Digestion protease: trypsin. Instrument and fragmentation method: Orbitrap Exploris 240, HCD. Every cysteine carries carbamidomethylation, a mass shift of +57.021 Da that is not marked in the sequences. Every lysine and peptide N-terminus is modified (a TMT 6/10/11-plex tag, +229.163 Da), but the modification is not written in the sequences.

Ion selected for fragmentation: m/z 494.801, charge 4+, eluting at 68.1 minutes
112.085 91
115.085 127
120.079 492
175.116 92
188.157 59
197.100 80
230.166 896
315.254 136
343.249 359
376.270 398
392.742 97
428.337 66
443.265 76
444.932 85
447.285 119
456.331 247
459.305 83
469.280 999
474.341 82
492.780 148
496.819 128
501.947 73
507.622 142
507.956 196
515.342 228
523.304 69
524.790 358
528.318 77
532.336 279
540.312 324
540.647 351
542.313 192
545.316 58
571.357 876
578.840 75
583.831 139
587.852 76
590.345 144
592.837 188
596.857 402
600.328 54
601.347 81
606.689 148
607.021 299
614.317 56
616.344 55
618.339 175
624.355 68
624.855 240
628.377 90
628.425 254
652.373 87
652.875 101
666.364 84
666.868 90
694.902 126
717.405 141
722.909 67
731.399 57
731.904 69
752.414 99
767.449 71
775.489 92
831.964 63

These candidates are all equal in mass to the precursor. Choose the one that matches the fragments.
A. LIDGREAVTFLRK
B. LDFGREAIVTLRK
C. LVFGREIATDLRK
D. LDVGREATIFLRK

It's A: LIDGREAVTFLRK.

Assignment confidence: very strong
What each peak is: Imm-R-NH3 (112.085); Imm-F (120.079); intact tag (230.166); a1 (315.254); b1 (343.249); y1 (376.270); b5 2+ (392.742); a2 (428.337); y5 2+ (447.285); b2 (456.331); y10 3+ (469.280); b7 2+ (492.780); y6 2+ (496.819); y11 3+ (507.622); y11 3+ iso1 (507.956); y2-NH3 (515.342); y7 2+ (532.336); b8 2+ (542.313); y12 3+ (545.316); b3 (571.357); b9-H2O 2+ (583.831); y8-H2O 2+ (587.852); b9 2+ (592.837); y8 2+ (596.857); b4 (628.377); y3-NH3 (628.425); b10 2+ (666.364); b10 2+ iso1 (666.868); y10-NH3 2+ (694.902); b11 2+ (722.909); y11-NH3 2+ (752.414); b5-NH3 (767.449); y4-NH3 (775.489)